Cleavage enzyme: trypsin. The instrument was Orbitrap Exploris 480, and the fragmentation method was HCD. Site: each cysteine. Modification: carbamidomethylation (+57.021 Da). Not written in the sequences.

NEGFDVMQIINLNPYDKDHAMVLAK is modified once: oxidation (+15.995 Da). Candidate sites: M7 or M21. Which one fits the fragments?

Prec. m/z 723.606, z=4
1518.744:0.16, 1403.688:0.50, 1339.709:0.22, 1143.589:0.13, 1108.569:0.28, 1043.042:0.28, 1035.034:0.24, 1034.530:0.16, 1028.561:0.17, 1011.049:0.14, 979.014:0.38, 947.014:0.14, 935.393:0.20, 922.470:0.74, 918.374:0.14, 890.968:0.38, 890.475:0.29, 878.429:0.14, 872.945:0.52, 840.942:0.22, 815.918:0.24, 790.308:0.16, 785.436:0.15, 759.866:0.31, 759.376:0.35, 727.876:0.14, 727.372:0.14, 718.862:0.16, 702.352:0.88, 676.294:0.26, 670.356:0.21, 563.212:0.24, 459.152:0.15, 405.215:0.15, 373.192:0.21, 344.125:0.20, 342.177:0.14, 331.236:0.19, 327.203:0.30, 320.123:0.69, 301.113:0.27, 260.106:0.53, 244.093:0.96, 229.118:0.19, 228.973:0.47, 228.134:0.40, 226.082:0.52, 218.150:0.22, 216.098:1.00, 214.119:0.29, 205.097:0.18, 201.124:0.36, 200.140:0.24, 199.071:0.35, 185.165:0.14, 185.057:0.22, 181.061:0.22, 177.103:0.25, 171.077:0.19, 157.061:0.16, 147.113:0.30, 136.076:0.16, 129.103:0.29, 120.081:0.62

ion(s): y12²⁺ at 702.352, y15²⁺ at 872.945 and y12 at 1403.688 | fits: M21 | does not fit: M7. The answer is M21, corresponding to NEGFDVMQIINLNPYDKDHAM[Oxidation]VLAK.

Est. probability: 0.99
Peak annotations: 216.098 is a2; 244.093 is b2; 702.352 is y12²⁺; 320.123 is int. GFD; 120.081 is immonium F; 260.106 is int. MQ; 226.082 is b2-H2O; 872.945 is y15²⁺; 1403.688 is y12; 228.134 is int. IN; 201.124 is y2-NH3; 759.376 is y13²⁺; 147.113 is y1; 129.103 is y1-H2O; 301.113 is b3; 177.103 is int. GF-CO; 200.140 is y2-H2O; 815.918 is y14²⁺; 563.212 is b5; 1339.709 is y12-CH4SO; 840.942 is y15-CH4SO²⁺; 218.150 is y2; 373.192 is int. MQI; 670.356 is y12-CH4SO²⁺; 331.236 is y3; 205.097 is int. GF; 1028.561 is y9; 136.076 is immonium Y; 785.436 is y7; 727.876 is y13-CH4SO²⁺ iso1; 727.372 is y13-CH4SO²⁺; 342.177 is int. NLN; 1143.589 is y10